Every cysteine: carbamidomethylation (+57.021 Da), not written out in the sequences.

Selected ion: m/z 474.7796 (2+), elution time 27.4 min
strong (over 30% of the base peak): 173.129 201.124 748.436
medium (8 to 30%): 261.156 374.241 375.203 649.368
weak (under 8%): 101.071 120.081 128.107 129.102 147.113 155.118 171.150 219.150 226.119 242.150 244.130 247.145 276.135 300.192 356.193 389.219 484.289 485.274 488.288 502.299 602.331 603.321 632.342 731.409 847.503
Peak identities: 147.113: y1 +K, 261.156: y2 +N, 374.241: y3 +L, 502.299: y4 +Q, 649.368: y5 +F, 748.436: y6 +V, 847.503: y7 +V, 201.124: b2 +TV, 300.192: b3 +V, 129.102: y1-H2O, 244.130: y2-NH3, 484.289: y4-H2O, 485.274: y4-NH3, 632.342: y5-NH3, 731.409: y6-NH3, 173.129: a2, 219.150: internal VF-CO, 242.150: internal QL, 247.145: internal VF, 276.135: internal FQ, 356.193: internal QLN, 375.203: internal VFQ, 389.219: internal FQL, 488.288: internal VFQL, 101.071: immonium Q, 120.081: immonium F
Match: TVVFQLNK
Match probability: 0.99
Next best: none close
PTMs: none
Chemical formula: C44H73N11O12
Theoretical neutral mass: 947.5440 Da
Cleavages seen: 7 of 7
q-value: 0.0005
From protein: Periplasmic oligopeptide-binding protein (oppA, A0A0D8FXN5)
Residues: 183-190
Protein's organism: Ferrimicrobium acidiphilum
Specificity: one end was not made by the enzyme
Order taken from the database: none

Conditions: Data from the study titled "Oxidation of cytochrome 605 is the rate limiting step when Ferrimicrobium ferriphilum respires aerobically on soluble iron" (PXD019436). Taxonomy: Ferrimicrobium acidiphilum DSM 19497. The sample: strain: DSM 19497; material: cells. Enzyme used for proteolysis: trypsin. MS/MS on Orbitrap Fusion, fragmentation by HCD.